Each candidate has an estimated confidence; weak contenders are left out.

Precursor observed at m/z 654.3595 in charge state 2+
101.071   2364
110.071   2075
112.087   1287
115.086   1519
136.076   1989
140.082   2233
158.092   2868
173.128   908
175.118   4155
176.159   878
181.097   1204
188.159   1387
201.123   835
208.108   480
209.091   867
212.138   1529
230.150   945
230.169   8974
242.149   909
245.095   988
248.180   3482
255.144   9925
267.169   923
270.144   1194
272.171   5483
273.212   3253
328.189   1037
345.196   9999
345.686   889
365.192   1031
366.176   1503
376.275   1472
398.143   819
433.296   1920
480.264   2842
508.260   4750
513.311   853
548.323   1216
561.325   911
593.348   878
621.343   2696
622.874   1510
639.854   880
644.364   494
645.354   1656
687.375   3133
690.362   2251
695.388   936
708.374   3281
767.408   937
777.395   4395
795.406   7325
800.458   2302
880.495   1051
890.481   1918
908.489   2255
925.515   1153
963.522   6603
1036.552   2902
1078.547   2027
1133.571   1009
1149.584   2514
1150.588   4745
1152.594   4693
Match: [+229.1629]-DYLSSLQPR, probability 99%
PTMs: a TMT 6/10/11-plex tag on the N-terminus; Molecular formula: C55[13C]4H95N14[15N]O18; Error: -3.0 ppm; Share of listed intensity explained: 65%; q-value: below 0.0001; Protein match: THO complex subunit 5 homolog (Thoc5, Q8BKT7); Species: Mus musculus
Marked peaks:
  101.071 immonium Q
  112.087 immonium R-NH3
  136.076 immonium Y
  158.092 y1-NH3
  173.128 internal LS-CO
  175.118 y1
  201.123 internal LS
  230.169 cleaved tag
  242.149 internal LQ
  255.144 y2-NH3
  272.171 y2
  345.196 b1
  480.264 a2
  508.260 b2
  513.311 y4
  593.348 a3
  621.343 b3
  645.354 precursor-H2O++
  687.375 y6
  690.362 b4-H2O
  708.374 b4
  767.408 a5
  777.395 b5-H2O
  795.406 b5
  800.458 y7
  880.495 a6
  890.481 b6-H2O
  908.489 b6
  963.522 y8
  1036.552 b7

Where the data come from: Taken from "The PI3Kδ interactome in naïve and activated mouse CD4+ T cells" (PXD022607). The sample derives from Mus musculus. Sample details: material: CD4+ T cell blasts; extract: streptavidin affinity purification; mixed: p110δ-AviTag vs control pull-down, unstimulated vs TCR-stimulated. Protease for the digest: trypsin. Spectra were recorded on Q Exactive Plus using HCD fragmentation.